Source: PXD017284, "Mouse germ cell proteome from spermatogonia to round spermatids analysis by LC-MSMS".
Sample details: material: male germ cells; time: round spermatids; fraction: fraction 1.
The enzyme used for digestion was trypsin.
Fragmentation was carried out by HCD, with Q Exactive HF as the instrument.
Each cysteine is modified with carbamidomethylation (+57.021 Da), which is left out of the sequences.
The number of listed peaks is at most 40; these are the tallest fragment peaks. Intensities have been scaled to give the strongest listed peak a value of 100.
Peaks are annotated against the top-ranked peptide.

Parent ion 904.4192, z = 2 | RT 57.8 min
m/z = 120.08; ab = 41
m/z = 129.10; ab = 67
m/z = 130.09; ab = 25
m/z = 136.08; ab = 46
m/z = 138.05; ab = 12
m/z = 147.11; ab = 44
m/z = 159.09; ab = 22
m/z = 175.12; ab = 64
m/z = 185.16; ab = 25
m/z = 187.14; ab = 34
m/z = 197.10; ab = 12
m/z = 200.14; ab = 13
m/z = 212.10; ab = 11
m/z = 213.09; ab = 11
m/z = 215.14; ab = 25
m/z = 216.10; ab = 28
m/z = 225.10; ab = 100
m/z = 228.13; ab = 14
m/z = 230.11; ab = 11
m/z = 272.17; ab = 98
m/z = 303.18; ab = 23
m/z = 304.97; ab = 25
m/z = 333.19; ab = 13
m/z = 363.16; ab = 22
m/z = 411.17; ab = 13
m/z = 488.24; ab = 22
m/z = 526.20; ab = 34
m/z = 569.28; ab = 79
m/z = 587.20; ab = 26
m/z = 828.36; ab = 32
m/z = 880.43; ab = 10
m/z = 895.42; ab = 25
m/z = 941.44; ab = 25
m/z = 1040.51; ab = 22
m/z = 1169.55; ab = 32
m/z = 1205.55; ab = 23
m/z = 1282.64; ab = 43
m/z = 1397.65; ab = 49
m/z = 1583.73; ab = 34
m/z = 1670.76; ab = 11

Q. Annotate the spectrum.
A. 175.12 [y1 +R]; 303.18 [y2 +Q]; 569.28 [y4 +HE]; 828.36 [y7 +SGD]; 941.44 [y8 +L]; 1040.51 [y9 +V]; 1169.55 [y10 +E]; 1282.64 [y11 +L]; 1397.65 [y12 +N[Deamidated]]; 1583.73 [y13 +W]; 1670.76 [y14 +S]; 225.10 [b2 +HS]; 411.17 [b3 +W]; 526.20 [b4 +N[Deamidated]]; 197.10 [a2]; 895.42 [prec-H2O 2+]; 159.09 [W immonium]

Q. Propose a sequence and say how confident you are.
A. HSWN[Deamidated]LEVLSGDHEQR
Match confidence: 99%

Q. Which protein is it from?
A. La-related protein 7 (Larp7, Q05CL8), residues 505 to 519.

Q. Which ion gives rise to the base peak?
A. Ion b2 is the peak at m/z 225.10: the first 2 residues (HS), charge 1+.

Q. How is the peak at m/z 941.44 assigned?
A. The signal at m/z 941.44 is annotated y8: the last 8 residues (LSGDHEQR), charge 1+.